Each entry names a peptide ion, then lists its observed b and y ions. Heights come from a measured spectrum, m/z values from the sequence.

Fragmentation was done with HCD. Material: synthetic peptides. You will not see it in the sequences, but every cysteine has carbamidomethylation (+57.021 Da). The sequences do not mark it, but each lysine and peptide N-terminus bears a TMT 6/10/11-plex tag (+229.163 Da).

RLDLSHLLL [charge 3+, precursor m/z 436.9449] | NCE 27
```text
132.102, 2% (y1)
245.186, 8% (y2)
307.695, 2% (b3++)
407.753, 2% (b5++)
462.282, 13% (y8++)
476.282, 100% (b6++)
532.824, 50% (b7++)
589.366, 4% (b8++)
```

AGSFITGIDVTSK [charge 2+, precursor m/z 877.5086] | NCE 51
```text
301.207, 47% (b1)
358.229, 53% (b2)
376.276, 17% (y1)
445.261, 100% (b3)
446.271, 17% (y6++)
463.308, 13% (y2)
592.329, 41% (b4)
663.424, 3% (y4)
705.413, 10% (b5)
778.451, 2% (y5)
806.461, 5% (b6)
863.482, 3% (b7)
1091.593, 2% (b9)
```

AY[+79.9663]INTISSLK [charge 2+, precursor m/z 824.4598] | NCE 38
```text
301.207, 47% (b1)
376.276, 100% (y1)
489.360, 31% (y2)
544.237, 54% (b2)
576.392, 32% (y3)
657.321, 21% (b3)
663.424, 83% (y4)
674.360, 6% (y9++)
771.364, 34% (b4)
776.508, 25% (y5)
872.412, 15% (b5)
877.556, 21% (y6)
985.496, 17% (b6)
991.599, 31% (y7)
1104.683, 14% (y8)
1347.712, 6% (y9)
```

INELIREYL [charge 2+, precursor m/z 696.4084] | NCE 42
```text
132.102, 9% (y1)
295.165, 8% (y2)
343.254, 37% (b1)
457.297, 23% (b2)
484.808, 26% (b6++)
549.329, 9% (b7++)
580.309, 12% (y4)
586.340, 100% (b3)
693.393, 9% (y5)
699.424, 91% (b4)
806.477, 19% (y6)
812.508, 25% (b5)
935.520, 9% (y7)
1049.563, 20% (y8)
```

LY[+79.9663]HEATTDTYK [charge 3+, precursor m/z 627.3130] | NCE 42
```text
270.173, 1% (y2++)
343.254, 15% (b1)
362.175, 100% (b3++)
376.276, 48% (y1)
426.696, 75% (b4++)
462.215, 22% (b5++)
512.739, 2% (b6++)
539.339, 31% (y2)
586.284, 21% (b2)
620.776, 2% (b8++)
640.387, 29% (y3)
723.343, 24% (b3)
755.414, 16% (y4)
852.385, 9% (b4)
856.461, 10% (y5)
923.423, 3% (b5)
957.509, 7% (y6)
1028.546, 2% (y7)
```

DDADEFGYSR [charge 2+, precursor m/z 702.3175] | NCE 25
```text
175.119, 18% (y1)
262.151, 5% (y2)
345.197, 24% (b1)
460.224, 61% (b2)
482.236, 4% (y4)
531.261, 5% (b3)
629.304, 37% (y5)
646.288, 100% (b4)
758.347, 86% (y6)
775.331, 36% (b5)
922.399, 8% (b6)
944.411, 30% (y8)
979.421, 10% (b7)
1059.438, 12% (y9)
1142.484, 10% (b8)
1229.516, 8% (b9)
```

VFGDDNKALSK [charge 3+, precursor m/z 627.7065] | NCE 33
```text
329.239, 37% (b1)
376.276, 13% (y1)
463.308, 15% (y2)
476.307, 7% (b2)
502.847, 6% (y5++)
533.328, 2% (b3)
559.869, 100% (y6++)
576.392, 11% (y3)
617.382, 51% (y7++)
647.429, 11% (y4)
648.355, 20% (b4)
653.364, 17% (b8++)
674.895, 2% (y8++)
703.406, 17% (y9++)
709.906, 11% (b9++)
753.422, 7% (b10++)
763.382, 32% (b5)
776.940, 38% (y10++)
```

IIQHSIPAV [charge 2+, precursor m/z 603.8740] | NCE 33
```text
189.123, 6% (y2)
286.176, 100% (y3)
343.254, 4% (b1)
361.232, 26% (b4++)
399.260, 5% (y4)
404.748, 74% (b5++)
456.338, 7% (b2)
461.290, 13% (b6++)
509.816, 4% (b7++)
545.335, 4% (b8++)
584.397, 22% (b3)
721.456, 9% (b4)
808.488, 29% (b5)
921.572, 22% (b6)
```